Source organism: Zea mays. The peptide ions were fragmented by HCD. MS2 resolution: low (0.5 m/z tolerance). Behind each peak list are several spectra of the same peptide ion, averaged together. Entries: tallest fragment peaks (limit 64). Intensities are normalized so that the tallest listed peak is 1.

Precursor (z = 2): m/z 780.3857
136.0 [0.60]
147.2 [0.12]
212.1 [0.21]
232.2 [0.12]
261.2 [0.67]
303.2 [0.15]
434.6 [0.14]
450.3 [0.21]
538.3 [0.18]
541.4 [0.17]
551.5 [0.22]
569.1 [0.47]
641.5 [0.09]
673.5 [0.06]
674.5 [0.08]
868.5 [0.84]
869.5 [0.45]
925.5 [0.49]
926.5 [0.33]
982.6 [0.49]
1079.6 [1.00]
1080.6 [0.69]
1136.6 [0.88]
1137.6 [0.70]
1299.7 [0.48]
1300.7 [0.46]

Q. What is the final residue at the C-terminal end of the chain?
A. Arginine, written R.

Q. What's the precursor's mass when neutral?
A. Applying (m/z − 1.00728) × 2 yields 1558.757 Da.

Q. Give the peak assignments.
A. 232.2 is y2+; 303.2 is y3+; 450.3 is y4+; 868.5 is y8+; 434.6 is y8++; 925.5 is y9+; 982.6 is y10+; 1079.6 is y11+; 1136.6 is y12+; 569.1 is y12++; 1299.7 is y13+; 261.2 is b2+; 641.5 is y13-H2O++; 674.5 is b7-H2O+; 136.0 is imm Y; 869.5 is y8+ M+1; 926.5 is y9+ M+1; 1080.6 is y11+ M+1; 1137.6 is y12+ M+1; 1300.7 is y13+ M+1

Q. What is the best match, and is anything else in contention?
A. IFYGPGGPYASFAGR
Assignment confidence: 0.99